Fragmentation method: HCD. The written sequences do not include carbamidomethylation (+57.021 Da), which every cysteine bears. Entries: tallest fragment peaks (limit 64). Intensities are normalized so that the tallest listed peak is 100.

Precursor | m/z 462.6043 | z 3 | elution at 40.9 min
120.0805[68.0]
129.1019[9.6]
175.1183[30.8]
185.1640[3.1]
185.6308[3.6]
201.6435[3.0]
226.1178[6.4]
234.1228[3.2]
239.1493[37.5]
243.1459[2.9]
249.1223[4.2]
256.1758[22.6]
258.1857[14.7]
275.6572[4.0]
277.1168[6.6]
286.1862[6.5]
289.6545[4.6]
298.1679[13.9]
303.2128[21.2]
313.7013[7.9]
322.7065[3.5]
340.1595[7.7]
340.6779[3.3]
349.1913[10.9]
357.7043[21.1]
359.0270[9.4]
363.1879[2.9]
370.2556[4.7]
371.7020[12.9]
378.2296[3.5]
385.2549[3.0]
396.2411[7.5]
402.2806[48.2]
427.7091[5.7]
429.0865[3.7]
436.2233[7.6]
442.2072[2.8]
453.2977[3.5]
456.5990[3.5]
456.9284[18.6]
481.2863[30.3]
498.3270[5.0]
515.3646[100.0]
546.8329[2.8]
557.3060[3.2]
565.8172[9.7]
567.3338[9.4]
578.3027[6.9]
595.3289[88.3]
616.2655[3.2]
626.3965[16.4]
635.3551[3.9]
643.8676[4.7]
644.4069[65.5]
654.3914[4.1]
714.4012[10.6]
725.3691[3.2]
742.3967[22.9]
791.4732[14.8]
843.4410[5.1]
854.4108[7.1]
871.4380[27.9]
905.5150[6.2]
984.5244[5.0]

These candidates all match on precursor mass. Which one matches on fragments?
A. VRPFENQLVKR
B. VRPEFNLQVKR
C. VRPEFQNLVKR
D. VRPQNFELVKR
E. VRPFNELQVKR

It's D: VRPQNFELVKR.

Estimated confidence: 0.99
Fragment annotation: 120.0805 is b2-NH3 2+, 175.1183 is y1, 201.6435 is y3 2+, 226.1178 is internal PQ, 239.1493 is b2-NH3, 249.1223 is internal FE-CO, 256.1758 is b2, 258.1857 is y4 2+, 277.1168 is internal FE, 286.1862 is y2-NH3, 289.6545 is b5-NH3 2+, 298.1679 is b5 2+, 303.2128 is y2, 313.7013 is y5-H2O 2+, 322.7065 is y5 2+, 340.1595 is internal PQN, 363.1879 is b6-NH3 2+, 371.7020 is b6 2+, 385.2549 is y3-NH3, 396.2411 is y6 2+, 402.2806 is y3, 427.7091 is b7-NH3 2+, 436.2233 is b7 2+, 456.5990 is precursor-H2O 3+, 456.9284 is precursor-NH3 3+, 481.2863 is b4, 515.3646 is y4, 557.3060 is y9-NH3 2+, 565.8172 is y9 2+, 567.3338 is a5, 578.3027 is b5-NH3, 595.3289 is b5, 616.2655 is internal PQNFE, 626.3965 is y5-H2O, 635.3551 is y10-NH3 2+, 643.8676 is y10 2+, 644.4069 is y5, 714.4012 is a6, 725.3691 is b6-NH3, 742.3967 is b6, 791.4732 is y6, 843.4410 is a7, 854.4108 is b7-NH3, 871.4380 is b7, 905.5150 is y7, 984.5244 is b8